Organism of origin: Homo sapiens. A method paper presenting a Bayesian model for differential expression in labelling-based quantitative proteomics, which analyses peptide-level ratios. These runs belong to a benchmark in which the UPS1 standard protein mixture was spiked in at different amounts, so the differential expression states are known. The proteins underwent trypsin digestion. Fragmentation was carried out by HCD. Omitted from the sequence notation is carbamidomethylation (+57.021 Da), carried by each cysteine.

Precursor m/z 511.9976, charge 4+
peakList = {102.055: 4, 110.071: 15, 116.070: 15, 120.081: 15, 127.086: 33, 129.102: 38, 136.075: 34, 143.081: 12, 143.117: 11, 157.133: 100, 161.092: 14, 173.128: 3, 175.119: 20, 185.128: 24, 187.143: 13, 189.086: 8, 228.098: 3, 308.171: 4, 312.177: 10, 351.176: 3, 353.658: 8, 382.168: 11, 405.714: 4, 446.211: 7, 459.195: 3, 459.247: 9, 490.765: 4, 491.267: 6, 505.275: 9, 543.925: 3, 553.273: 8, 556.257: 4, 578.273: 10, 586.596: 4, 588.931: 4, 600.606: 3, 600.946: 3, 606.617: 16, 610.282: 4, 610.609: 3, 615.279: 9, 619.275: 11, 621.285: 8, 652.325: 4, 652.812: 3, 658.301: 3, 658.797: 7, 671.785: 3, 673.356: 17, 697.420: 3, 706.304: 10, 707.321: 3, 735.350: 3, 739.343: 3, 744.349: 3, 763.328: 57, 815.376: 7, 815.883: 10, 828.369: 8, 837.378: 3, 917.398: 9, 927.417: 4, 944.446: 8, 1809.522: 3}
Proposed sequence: [Carbamyl]-ALSTGEKGFGYKGSCFHR
Match probability: 99%
Modified residues: carbamylation on the N-terminus
Elemental formula: C89H133N27O27S
Theoretical neutral mass: 2043.9585 Da
Mass error: +1.4 ppm
Bond coverage: 11 of 17
Neutral mass: 2043.961 Da
Residues whose order the peaks leave open: A1-L2, S3-T4, G5-K7, G8-F9, G10-Y11
Fragment assignments: 763.328 [y6], 136.075 [imm. Y], 175.119 [y1], 606.617 [y16^3], 120.081 [imm. F], 110.071 [imm. H], 619.275 [y4], 382.168 [y6^2], 706.304 [y5], 312.177 [y2], 815.883 [y14^2 iso1], 459.247 [y3], 621.285 [y10-NH3^2], 353.658 [y5^2], 815.376 [y14^2], 446.211 [y7^2], 556.257 [y9^2], 927.417 [b17-NH3^2], 102.055 [imm. E], 543.925 [y14^3], 658.301 [y11^2]